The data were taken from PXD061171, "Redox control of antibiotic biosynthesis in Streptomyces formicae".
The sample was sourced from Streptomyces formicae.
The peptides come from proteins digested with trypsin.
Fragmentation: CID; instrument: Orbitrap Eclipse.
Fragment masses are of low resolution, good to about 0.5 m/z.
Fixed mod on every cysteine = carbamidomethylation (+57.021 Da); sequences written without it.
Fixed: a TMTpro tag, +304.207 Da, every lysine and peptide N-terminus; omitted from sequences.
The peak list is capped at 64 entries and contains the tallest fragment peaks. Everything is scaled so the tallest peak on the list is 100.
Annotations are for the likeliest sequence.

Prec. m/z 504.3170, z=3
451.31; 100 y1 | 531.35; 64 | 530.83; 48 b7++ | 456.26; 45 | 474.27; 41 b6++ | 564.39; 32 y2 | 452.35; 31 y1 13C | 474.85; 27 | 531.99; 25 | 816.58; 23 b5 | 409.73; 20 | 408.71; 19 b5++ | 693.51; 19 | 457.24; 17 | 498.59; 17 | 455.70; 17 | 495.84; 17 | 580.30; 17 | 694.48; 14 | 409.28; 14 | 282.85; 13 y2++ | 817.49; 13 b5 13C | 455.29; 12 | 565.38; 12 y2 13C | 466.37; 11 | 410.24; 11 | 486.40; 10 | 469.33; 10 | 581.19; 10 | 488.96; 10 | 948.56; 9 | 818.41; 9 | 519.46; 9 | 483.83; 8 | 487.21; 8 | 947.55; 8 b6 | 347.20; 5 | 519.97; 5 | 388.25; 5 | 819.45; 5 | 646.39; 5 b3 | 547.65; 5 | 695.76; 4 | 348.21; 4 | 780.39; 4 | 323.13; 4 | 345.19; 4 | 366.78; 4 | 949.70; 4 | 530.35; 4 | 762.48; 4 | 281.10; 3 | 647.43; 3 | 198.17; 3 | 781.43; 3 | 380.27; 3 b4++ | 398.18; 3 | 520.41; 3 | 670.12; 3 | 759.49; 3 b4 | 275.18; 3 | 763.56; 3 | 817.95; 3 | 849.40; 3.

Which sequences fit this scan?
* IPMLGMIK, secure, 99%

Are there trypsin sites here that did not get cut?
Count: 0.

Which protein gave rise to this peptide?
SRPBCC family protein (J4032_26935, A0ABY3WPP6), residues 117 to 124; the same sequence is also encoded elsewhere (other genes: 1).

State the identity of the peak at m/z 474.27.
The peak at m/z 474.27 is assigned to b6++, which represents the first 6 residues (IPMLGM), charge 2+.